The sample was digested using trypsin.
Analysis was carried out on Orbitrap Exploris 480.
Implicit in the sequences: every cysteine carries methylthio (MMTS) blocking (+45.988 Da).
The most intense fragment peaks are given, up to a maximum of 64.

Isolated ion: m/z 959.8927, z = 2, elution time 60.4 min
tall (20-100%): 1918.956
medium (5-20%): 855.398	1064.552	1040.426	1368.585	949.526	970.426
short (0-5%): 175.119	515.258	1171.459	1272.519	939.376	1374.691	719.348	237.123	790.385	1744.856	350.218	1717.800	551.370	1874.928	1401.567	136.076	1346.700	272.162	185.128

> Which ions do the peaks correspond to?
175.119: y1; 185.128: b2; 272.162: b3; 515.258: y5; 719.348: y7; 790.385: y8; 939.376: y9; 1040.426: y10; 1171.459: y11; 1272.519: y12; 1401.567: y13

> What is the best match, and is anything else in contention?
LASMDETMTCAGFPEGGR [0.99]

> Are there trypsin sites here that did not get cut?
None were missed.